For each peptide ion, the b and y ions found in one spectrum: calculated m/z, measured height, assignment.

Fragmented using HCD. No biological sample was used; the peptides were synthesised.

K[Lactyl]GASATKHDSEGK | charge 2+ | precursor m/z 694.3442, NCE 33
```
1) pic 147.113 intensité 34 y1+
2) pic 204.134 intensité 41 y2+
3) pic 258.145 intensité 3 b2+
4) pic 451.222 intensité 5 y8++
5) pic 487.251 intensité 18 b5+
6) pic 594.286 intensité 3 y12++
7) pic 672.295 intensité 6 y6+
8) pic 901.437 intensité 45 y8+
9) pic 1059.506 intensité 100 y10+
10) pic 1241.576 intensité 16 b12+
```

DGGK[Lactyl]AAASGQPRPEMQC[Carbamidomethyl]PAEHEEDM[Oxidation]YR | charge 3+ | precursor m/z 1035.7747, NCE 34
```
1) pic 173.056 intensité 11 b2+
2) pic 175.119 intensité 100 y1+
3) pic 230.077 intensité 21 b3+
4) pic 338.182 intensité 14 y2+
5) pic 430.193 intensité 81 b4+
6) pic 485.218 intensité 23 y3+
7) pic 498.198 intensité 14 y7++
8) pic 501.230 intensité 29 b5+
9) pic 572.267 intensité 22 b6+
10) pic 646.764 intensité 36 y10++
11) pic 858.330 intensité 23 y6+
12) pic 995.389 intensité 23 y7+
```

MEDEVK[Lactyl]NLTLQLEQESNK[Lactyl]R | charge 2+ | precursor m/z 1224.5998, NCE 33
```
1) pic 175.119 intensité 100 y1+
2) pic 505.160 intensité 53 b4+
3) pic 833.411 intensité 42 y6+
4) pic 962.454 intensité 54 y7+
5) pic 1203.596 intensité 59 y9+
6) pic 1316.680 intensité 40 y10+
7) pic 1417.728 intensité 48 y11+
```

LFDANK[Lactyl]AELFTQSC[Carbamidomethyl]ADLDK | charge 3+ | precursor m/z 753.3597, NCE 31
```
1) pic 147.113 intensité 47 y1+
2) pic 261.160 intensité 51 b2+
3) pic 262.140 intensité 54 y2+
4) pic 375.224 intensité 55 y3+
5) pic 376.187 intensité 62 b3+
6) pic 381.195 intensité 29 b6++
7) pic 416.714 intensité 38 b7++
8) pic 481.235 intensité 19 b8++
9) pic 490.251 intensité 56 y4+
10) pic 537.777 intensité 10 b9++
11) pic 561.288 intensité 100 y5+
12) pic 611.311 intensité 8 b10++
13) pic 661.835 intensité 5 b11++
14) pic 721.319 intensité 1 y6+
15) pic 725.864 intensité 3 b12++
16) pic 749.348 intensité 1 y13++
17) pic 761.383 intensité 40 b6+
18) pic 769.380 intensité 8 b13++
19) pic 832.420 intensité 26 b7+
20) pic 884.914 intensité 3 b15++
21) pic 906.428 intensité 2 y15++
22) pic 936.409 intensité 2 y8+
23) pic 941.946 intensité 1 y16++
24) pic 961.463 intensité 73 b8+
25) pic 1037.457 intensité 3 y9+
26) pic 1074.547 intensité 24 b9+
27) pic 1221.615 intensité 2 b10+
28) pic 1297.609 intensité 1 y11+
```

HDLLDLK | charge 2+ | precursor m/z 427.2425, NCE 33
```
1) pic 147.113 intensité 100 y1+
2) pic 240.134 intensité 12 b4++
3) pic 253.093 intensité 2 b2+
4) pic 260.197 intensité 88 y2+
5) pic 366.177 intensité 8 b3+
6) pic 375.224 intensité 7 y3+
7) pic 479.261 intensité 21 b4+
8) pic 594.288 intensité 61 b5+
9) pic 707.372 intensité 2 b6+
```

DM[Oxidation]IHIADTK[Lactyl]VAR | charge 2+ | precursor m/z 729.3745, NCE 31
```
1) pic 175.119 intensité 80 y1+
2) pic 246.156 intensité 8 y2+
3) pic 263.070 intensité 55 b2+
4) pic 376.154 intensité 16 b3+
5) pic 381.211 intensité 6 y6++
6) pic 457.208 intensité 11 b8++
7) pic 513.213 intensité 48 b4+
8) pic 541.801 intensité 55 y9++
9) pic 545.341 intensité 3 y4+
10) pic 557.266 intensité 4 b9++
11) pic 626.297 intensité 20 b5+
12) pic 642.319 intensité 3 b11++
13) pic 646.388 intensité 30 y5+
14) pic 761.415 intensité 32 y6+
15) pic 812.361 intensité 7 b7+
16) pic 832.452 intensité 100 y7+
17) pic 945.536 intensité 78 y8+
18) pic 1082.595 intensité 36 y9+
19) pic 1195.679 intensité 8 y10+
```

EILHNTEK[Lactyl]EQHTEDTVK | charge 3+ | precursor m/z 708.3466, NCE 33
```
1) pic 147.113 intensité 55 y1+
2) pic 243.134 intensité 32 b2+
3) pic 246.181 intensité 13 y2+
4) pic 304.164 intensité 2 b5++
5) pic 347.229 intensité 25 y3+
6) pic 415.206 intensité 9 y7++
7) pic 462.256 intensité 7 y4+
8) pic 479.235 intensité 2 y8++
9) pic 493.277 intensité 11 b4+
10) pic 591.298 intensité 9 y5+
11) pic 607.320 intensité 6 b5+
12) pic 643.815 intensité 8 y10++
13) pic 692.346 intensité 30 y6+
14) pic 708.336 intensité 100 y11++
15) pic 716.347 intensité 6 b11++
16) pic 758.860 intensité 12 y12++
17) pic 766.871 intensité 3 b12++
18) pic 815.881 intensité 40 y13++
19) pic 829.405 intensité 24 y7+
20) pic 831.392 intensité 4 b13++
21) pic 837.410 intensité 9 b7+
22) pic 884.411 intensité 38 y14++
23) pic 888.905 intensité 20 b14++
24) pic 939.429 intensité 19 b15++
25) pic 940.953 intensité 14 y15++
26) pic 957.464 intensité 11 y8+
27) pic 988.963 intensité 3 b16++
28) pic 1037.526 intensité 7 b8+
29) pic 1086.506 intensité 12 y9+
30) pic 1166.569 intensité 9 b9+
31) pic 1286.622 intensité 7 y10+
32) pic 1294.627 intensité 8 b10+
33) pic 1415.665 intensité 4 y11+
34) pic 1516.713 intensité 5 y12+
35) pic 1630.755 intensité 5 y13+
```

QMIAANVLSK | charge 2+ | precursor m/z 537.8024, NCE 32
```
1) pic 147.113 intensité 32 y1+
2) pic 234.145 intensité 39 y2+
3) pic 260.106 intensité 14 b2+
4) pic 316.192 intensité 1 y6++
5) pic 347.229 intensité 26 y3+
6) pic 351.711 intensité 1 y7++
7) pic 373.190 intensité 10 b3+
8) pic 408.253 intensité 2 y8++
9) pic 444.228 intensité 1 b4+
10) pic 446.297 intensité 6 y4+
11) pic 560.340 intensité 16 y5+
12) pic 631.377 intensité 44 y6+
13) pic 702.414 intensité 100 y7+
14) pic 815.499 intensité 56 y8+
15) pic 841.460 intensité 3 b8+
16) pic 946.539 intensité 5 y9+
```

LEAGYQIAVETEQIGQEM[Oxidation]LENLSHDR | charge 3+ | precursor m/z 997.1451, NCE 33
```
1) pic 175.119 intensité 88 y1+
2) pic 243.134 intensité 100 b2+
3) pic 314.171 intensité 26 b3+
4) pic 371.186 intensité 33 y6++
5) pic 371.193 intensité 33 b4+
6) pic 427.205 intensité 25 y3+
7) pic 514.237 intensité 76 y4+
8) pic 627.321 intensité 21 y5+
9) pic 662.314 intensité 32 b6+
10) pic 741.364 intensité 56 y6+
11) pic 870.406 intensité 21 y7+
12) pic 958.444 intensité 23 y16++
13) pic 1108.018 intensité 39 y19++
14) pic 1259.568 intensité 29 y10+
15) pic 1444.649 intensité 71 y12+
```

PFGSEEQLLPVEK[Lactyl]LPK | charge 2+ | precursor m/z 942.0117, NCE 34
```
1) pic 147.113 intensité 73 y1+
2) pic 244.166 intensité 100 y2+
3) pic 245.128 intensité 40 b2+
4) pic 302.150 intensité 37 b3+
5) pic 357.250 intensité 34 y3+
6) pic 389.182 intensité 67 b4+
7) pic 557.366 intensité 18 y4+
8) pic 775.326 intensité 29 b7+
9) pic 882.529 intensité 100 y7+
10) pic 888.410 intensité 42 b8+
11) pic 1001.494 intensité 38 b9+
12) pic 1108.698 intensité 19 y9+
```

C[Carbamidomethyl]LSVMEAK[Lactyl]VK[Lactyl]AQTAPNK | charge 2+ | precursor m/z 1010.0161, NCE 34
```
1) pic 147.113 intensité 20 y1+
2) pic 261.156 intensité 16 y2+
3) pic 358.208 intensité 100 y3+
4) pic 429.246 intensité 19 y4+
5) pic 530.293 intensité 14 y5+
6) pic 729.389 intensité 43 y7+
7) pic 929.505 intensité 39 y8+
8) pic 1028.573 intensité 25 y9+
9) pic 1299.727 intensité 33 y11+
10) pic 1428.769 intensité 21 y12+
11) pic 1559.810 intensité 33 y13+
```

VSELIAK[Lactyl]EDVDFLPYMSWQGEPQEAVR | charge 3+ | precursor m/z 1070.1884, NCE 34
```
1) pic 175.119 intensité 100 y1+
2) pic 316.150 intensité 13 b3+
3) pic 345.224 intensité 10 y3+
4) pic 350.193 intensité 14 y6++
5) pic 443.225 intensité 12 y8++
6) pic 542.318 intensité 11 b5+
7) pic 699.378 intensité 64 y6+
8) pic 885.442 intensité 56 y8+
9) pic 1013.501 intensité 30 y9+
10) pic 1199.580 intensité 14 y10+
11) pic 1286.612 intensité 32 y11+
12) pic 1677.769 intensité 16 y14+
```